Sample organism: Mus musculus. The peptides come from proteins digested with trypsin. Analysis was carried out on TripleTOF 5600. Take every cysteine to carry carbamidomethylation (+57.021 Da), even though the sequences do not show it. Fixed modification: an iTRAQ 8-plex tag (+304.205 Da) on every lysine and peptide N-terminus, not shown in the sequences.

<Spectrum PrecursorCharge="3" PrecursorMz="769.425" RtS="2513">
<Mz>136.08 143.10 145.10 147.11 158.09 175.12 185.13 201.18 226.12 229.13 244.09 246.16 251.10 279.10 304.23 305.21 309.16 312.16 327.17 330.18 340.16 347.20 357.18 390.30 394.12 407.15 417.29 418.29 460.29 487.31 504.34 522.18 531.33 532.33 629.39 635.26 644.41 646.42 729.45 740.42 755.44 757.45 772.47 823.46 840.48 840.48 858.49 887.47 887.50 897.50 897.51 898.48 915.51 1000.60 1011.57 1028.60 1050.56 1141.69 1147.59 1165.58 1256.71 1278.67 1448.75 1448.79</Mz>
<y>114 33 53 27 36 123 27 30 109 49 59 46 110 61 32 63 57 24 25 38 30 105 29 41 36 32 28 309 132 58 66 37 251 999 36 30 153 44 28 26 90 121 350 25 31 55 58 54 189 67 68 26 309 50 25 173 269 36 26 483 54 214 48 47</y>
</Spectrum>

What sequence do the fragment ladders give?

The precursor sits at m/z 769.425 with charge 3+, so the neutral mass is 2305.253 Da.

y series, reading in from the C-terminus, initial value water plus a proton (19.018):
y1 175.12: +156.10 = R
y2 246.16: +71.04 = A
y3 347.20: +101.04 = T
y4 460.29: +113.09 = L/I
y5 531.33: +71.04 = A
y6 644.41: +113.08 = L/I
y7 772.47: +128.06 = Q
y8 887.50: +115.03 = D
y9 1050.56: +163.06 = Y
y10 1165.58: +115.02 = D
y11 1278.67: +113.09 = L/I
y13 1448.79: +170.12 = a gap that could be A + V, or G + L/I
Between the last y ion and the whole peptide (MH+): 857.47 = a gap that this step does not resolve

b series, N-terminal end first, starting from the mass of a proton (1.007):
b1 418.29: +417.28 = L/I with the terminal +304.21
b2 532.33: +114.04 = N
b3 629.39: +97.06 = P
b4 757.45: +128.06 = Q
b5 858.49: +101.04 = T
b6 915.51: +57.02 = G
b7 1028.60: +113.09 = L/I
b8 1141.69: +113.09 = L/I
b9 1256.71: +115.02 = D

The peptide LNPQTGLIDYDQLALTAR is the match, with a theoretical mass of 2305.258 Da. Note that the steps do not separate L from I.

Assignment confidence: 99%
Assignments: [(175.12, "y1"), (246.16, "y2"), (347.20, "y3"), (460.29, "y4"), (531.33, "y5"), (644.41, "y6"), (772.47, "y7"), (887.50, "y8"), (1050.56, "y9"), (1165.58, "y10"), (1278.67, "y11"), (1448.79, "y13"), (418.29, "b1"), (532.33, "b2"), (629.39, "b3"), (757.45, "b4"), (858.49, "b5"), (915.51, "b6"), (1028.60, "b7"), (1141.69, "b8"), (1256.71, "b9"), (158.09, "y1-NH3"), (229.13, "y2-NH3"), (330.18, "y3-NH3"), (755.44, "y7-NH3"), (1147.59, "y10-H2O"), (740.42, "b4-NH3"), (840.48, "b5-H2O"), (897.51, "b6-H2O"), (898.48, "b6-NH3"), (1011.57, "b7-NH3"), (390.30, "a1"), (504.34, "a2"), (729.45, "a4"), (185.13, "internal LA"), (226.12, "internal PQ"), (244.09, "internal DQ"), (251.10, "internal DY-CO"), (279.10, "internal DY"), (309.16, "internal PQT-H2O"), (327.17, "internal PQT"), (340.16, "internal NPQ"), (357.18, "internal DQL"), (394.12, "internal DYD"), (407.15, "internal YDQ"), (522.18, "internal DYDQ"), (136.08, "Y immonium"), (305.21, "cleaved tag")]